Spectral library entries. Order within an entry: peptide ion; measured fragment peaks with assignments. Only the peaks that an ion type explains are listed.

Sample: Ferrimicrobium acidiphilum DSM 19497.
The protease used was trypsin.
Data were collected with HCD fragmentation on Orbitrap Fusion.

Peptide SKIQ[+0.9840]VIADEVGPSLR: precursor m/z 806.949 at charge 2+
185.093 <4%> internal-PS
216.134 <24%> b2
243.134 <8%> internal-IQ[+0.9840]
311.209 <12%> b3-H2O
329.220 <16%> b3
342.203 <5%> internal-IQ[+0.9840]V
458.267 <11%> b4
472.285 <6%> y4
529.317 <29%> y5
539.320 <9%> b5-H2O
557.334 <22%> b5
628.381 <15%> y6
642.421 <8%> a6
670.412 <15%> b6
741.448 <10%> b7
757.423 <21%> y7
797.947 <5%> precursor-H2O^2
856.484 <5%> b8
872.450 <38%> y8
943.486 <79%> y9
985.518 <5%> b9
1056.572 <100%> y10
1084.588 <7%> b10
1155.640 <47%> y11
1284.682 <72%> y12
1397.767 <47%> y13
Posterior probability: 0.99